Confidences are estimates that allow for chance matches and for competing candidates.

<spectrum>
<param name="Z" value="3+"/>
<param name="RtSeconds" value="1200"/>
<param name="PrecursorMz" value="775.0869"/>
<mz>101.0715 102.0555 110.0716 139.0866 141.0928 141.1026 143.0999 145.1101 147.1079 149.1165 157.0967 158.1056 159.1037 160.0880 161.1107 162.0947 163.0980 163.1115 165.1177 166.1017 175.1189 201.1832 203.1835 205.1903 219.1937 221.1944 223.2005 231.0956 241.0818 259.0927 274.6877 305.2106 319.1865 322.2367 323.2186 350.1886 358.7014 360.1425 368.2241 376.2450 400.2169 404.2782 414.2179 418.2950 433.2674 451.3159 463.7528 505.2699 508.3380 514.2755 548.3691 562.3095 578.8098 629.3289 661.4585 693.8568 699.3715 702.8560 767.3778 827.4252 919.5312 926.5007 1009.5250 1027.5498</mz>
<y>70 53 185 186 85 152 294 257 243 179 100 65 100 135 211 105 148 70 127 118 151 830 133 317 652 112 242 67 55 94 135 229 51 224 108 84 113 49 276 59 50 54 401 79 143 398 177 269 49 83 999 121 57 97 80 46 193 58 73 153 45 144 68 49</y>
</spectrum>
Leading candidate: [+304.2054]-QEHQVTFTEEELPK[+304.2054], 99%
Molecular formula: C89[13C]14H163N25[15N]2O33; Calculated mass: 2322.2317 Da; Cleavages seen: 11 of 13; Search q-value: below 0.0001; Protein match: Inositol polyphosphate-5-phosphatase Jb (A0A3Q1F3U2); Residues: 310-323; Protein's organism: Acanthochromis polyacanthus; Order not fixed by the main ion series: F7-E9
Fragment ions:
548.37	y2
414.22	b4++
451.32	y1
505.27	b6-H2O++
305.21	tag ion
699.37	b3
110.07	imm. H
463.75	b5++
827.43	b4
926.50	b5
433.27	b1
274.69	y2++
562.31	b2
629.33	b8-H2O++
350.19	b3++
514.28	b6++
661.46	y3
767.38	b10++
101.07	imm. Q
1009.53	b6-H2O
702.86	b9++
578.81	b7-H2O++
102.06	imm. E
1027.55	b6
693.86	b9-H2O++
919.53	y5

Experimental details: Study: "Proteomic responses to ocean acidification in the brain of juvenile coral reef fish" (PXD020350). Sampled organism(s): Acanthochromis polyacanthus. The study examines how elevated CO2 (short-term, long-term developmental and inter-generational exposure) affects the brain proteome of 5-week-old juvenile spiny damselfish whose parents were either behaviourally sensitive or tolerant to elevated CO2. Pools of three brains per treatment and parental phenotype were labelled with iTRAQ 8-plex, giving two experiments (two family lines) each mixing four CO2 treatments for two parental phenotypes. Sample details: material: whole brain; time: juvenile, 5 weeks old; extract: protein, tryptic peptides, SCX fractionated; mixed channels: control and elevated CO2 (short-term, long-term, inter-generational) for sensitive and tolerant parental phenotypes. Digestion: trypsin. Acquisition was done on Q Exactive HF.